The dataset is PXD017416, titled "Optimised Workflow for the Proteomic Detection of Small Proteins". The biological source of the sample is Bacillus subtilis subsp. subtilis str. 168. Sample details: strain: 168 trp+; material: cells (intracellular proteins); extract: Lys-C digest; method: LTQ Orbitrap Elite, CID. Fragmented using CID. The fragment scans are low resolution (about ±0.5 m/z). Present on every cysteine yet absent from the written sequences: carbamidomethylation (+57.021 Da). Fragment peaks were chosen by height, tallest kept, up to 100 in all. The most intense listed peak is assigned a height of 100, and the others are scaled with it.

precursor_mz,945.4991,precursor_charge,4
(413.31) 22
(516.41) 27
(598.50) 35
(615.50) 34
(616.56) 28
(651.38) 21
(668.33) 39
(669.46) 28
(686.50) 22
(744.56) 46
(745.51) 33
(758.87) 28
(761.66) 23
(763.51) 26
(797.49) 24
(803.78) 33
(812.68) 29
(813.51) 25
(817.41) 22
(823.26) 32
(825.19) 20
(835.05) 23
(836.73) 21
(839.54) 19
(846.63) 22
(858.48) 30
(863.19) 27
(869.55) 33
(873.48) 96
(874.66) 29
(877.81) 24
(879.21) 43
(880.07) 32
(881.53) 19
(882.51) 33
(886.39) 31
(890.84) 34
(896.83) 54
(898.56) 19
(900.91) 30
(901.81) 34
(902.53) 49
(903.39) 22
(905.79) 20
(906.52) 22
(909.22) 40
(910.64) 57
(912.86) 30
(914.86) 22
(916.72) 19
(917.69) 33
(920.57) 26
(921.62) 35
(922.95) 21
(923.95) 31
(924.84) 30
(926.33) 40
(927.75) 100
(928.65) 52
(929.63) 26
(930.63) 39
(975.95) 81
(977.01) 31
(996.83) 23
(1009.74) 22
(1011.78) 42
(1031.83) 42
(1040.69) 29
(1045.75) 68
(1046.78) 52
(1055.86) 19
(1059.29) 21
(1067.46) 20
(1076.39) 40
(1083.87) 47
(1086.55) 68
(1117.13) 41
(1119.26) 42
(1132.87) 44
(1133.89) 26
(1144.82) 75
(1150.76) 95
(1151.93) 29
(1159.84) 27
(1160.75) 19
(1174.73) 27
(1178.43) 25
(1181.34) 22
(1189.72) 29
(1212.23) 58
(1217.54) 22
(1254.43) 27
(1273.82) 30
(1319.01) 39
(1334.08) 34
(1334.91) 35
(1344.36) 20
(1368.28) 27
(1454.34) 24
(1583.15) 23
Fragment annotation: 516.41 = y5; 615.50 = y6 +V; 744.56 = y7 +E; 873.48 = y8 +E; 1045.75 = y10 +TA; 1144.82 = y11 +V; 1273.82 = y12 +E; 1334.91 = y25²⁺; 812.68 = b16²⁺; 1011.78 = b20²⁺; 1076.39 = b21²⁺ +E; 1132.87 = b22²⁺ +L; 1189.72 = b23²⁺ +N; 1583.15 = b30²⁺; 874.66 = y8 13C; 1046.78 = y10 13C
Candidates: {"LN[+0.9840]GGAM[+15.9949]RVPTPNVSLVDLVAELNQEVTAEEVNAALK": "low", "LNGGAM[+15.9949]RVPTPNVSLVDLVAELNQEVTAEEVNAALK as its M+1 isotope": "very low", "LNGGAM[+15.9949]RVPTPN[+0.9840]VSLVDLVAELNQEVTAEEVNAALK": "very low"}
Source protein: Glyceraldehyde-3-phosphate dehydrogenase 1 (gapA, P09124)
Precursor neutral mass: 3777.967 Da